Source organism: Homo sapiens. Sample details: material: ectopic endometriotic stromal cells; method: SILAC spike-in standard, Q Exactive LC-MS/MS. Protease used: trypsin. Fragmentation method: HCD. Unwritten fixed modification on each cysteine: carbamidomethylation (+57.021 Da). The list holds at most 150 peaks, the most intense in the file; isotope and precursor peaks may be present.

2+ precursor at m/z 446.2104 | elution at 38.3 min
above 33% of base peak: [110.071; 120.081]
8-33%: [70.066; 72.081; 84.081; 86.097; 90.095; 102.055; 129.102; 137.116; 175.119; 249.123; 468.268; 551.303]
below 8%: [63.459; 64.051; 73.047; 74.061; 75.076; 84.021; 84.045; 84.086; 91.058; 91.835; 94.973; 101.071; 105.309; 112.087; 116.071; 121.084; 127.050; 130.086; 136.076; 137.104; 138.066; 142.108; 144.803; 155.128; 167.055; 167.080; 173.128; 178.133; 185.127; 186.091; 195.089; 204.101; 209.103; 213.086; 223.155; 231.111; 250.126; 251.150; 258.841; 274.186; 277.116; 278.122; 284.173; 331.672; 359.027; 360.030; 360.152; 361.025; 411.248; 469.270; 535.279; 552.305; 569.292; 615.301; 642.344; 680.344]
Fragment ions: 175.119 = y(1) | 274.186 = y(2) | 411.248 = y(3) | 468.268 = y(4) | 615.301 = y(5) | 277.116 = b(2) | 551.303 = y(5)-CH4SO | 680.344 = y(6)-CH4SO | 360.152 = b(3)-CH4SO | 249.123 = a(2) | 195.089 = int(GH) | 72.081 = immonium V | 84.045 = immonium E-H2O | 102.055 = immonium E | 110.071 = immonium H | 112.087 = immonium R-NH3 | 120.081 = immonium F | 121.084 = immonium F iso1 | 250.126 = a(2) iso1 | 278.122 = b(2) iso1 | 469.270 = y(4) iso1 | 552.305 = y(5)-CH4SO iso1
Ranking: {"FEM[Oxidation]GHVR": "very strong"}
Chemical formula: C38H58N12O11S | Bond coverage: 5 of 6 | Organism: Homo sapiens